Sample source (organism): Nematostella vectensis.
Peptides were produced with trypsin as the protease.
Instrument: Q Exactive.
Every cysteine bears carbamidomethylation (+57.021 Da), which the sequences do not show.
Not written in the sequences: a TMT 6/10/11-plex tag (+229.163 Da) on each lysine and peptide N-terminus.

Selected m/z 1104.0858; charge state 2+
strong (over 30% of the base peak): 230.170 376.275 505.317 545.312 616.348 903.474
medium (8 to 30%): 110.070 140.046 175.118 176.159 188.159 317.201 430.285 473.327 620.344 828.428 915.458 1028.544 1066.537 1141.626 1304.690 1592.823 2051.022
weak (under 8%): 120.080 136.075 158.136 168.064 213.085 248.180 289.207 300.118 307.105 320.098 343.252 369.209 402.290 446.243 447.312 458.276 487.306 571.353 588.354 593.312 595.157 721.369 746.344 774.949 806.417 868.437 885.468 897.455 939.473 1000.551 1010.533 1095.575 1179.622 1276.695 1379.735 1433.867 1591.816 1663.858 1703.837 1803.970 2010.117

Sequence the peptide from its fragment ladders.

Precursor neutral mass is 2206.157 Da (m/z 1104.0858, charge state 2+).

Stepping through the y ions from the C-terminus, beginning from water plus a proton (19.018):
y1 376.275: +357.257 = K(+229.16)
y2 505.317: +129.042 = E
y3 620.344: +115.027 = D
y4 806.417: +186.073 = W
y5 903.474: +97.057 = P
y6 1066.537: +163.063 = Y
y7 1179.622: +113.085 = L/I
y9 1379.735: +200.113 = a gap that could be L/I + S, or T + V
y11 1591.816: +212.081 = a gap that could be D + P
From the last y ion to the intact peptide (MH+): 615.35 = a gap (residues unknown)

With a proton (1.007) as the starting point, the b ladder from the N-terminus reads:
b1 317.201: +316.194 = S with the terminal +229.16
b2 430.285: +113.084 = L/I
b3 545.312: +115.027 = D
b4 616.348: +71.036 = A
b6 828.428: +212.080 = a gap that could be D + P
b7 915.458: +87.030 = S
b8 1028.544: +113.086 = L/I
b9 1141.626: +113.082 = L/I
b10 1304.690: +163.064 = Y

Together the steps give SLDA<gap 212.080>SLLYPWDEK, with each open stretch written as its mass. Mass does not tell L from I, so L stands for either.

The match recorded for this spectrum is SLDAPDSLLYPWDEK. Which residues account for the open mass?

- PD: calculated 212.080, observed 212.080
The whole peptide comes to 2206.156 Da, against 2206.157 measured.

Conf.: 0.99
Fragment assignments:
b3 545.312
intact tag 230.170
y5 903.474
y2 505.317
y1 376.275
b4 616.348
b6 828.428
b1 317.201
b9 1141.626
b8 1028.544
y6 1066.537
y3 620.344
b7 915.458
b2 430.285
b10 1304.690
precursor-NH3^2 1095.575
a2 402.290
a8 1000.551
imm(Y) 136.075
y7 1179.622
a1 289.207
y9 1379.735
a4 588.354
a10 1276.695
b8-H2O 1010.533
y2-H2O 487.306
b7-H2O 897.455
y11 1591.816
internal-PDS 300.118
y4 806.417
y5-H2O 885.468
internal-PD 213.085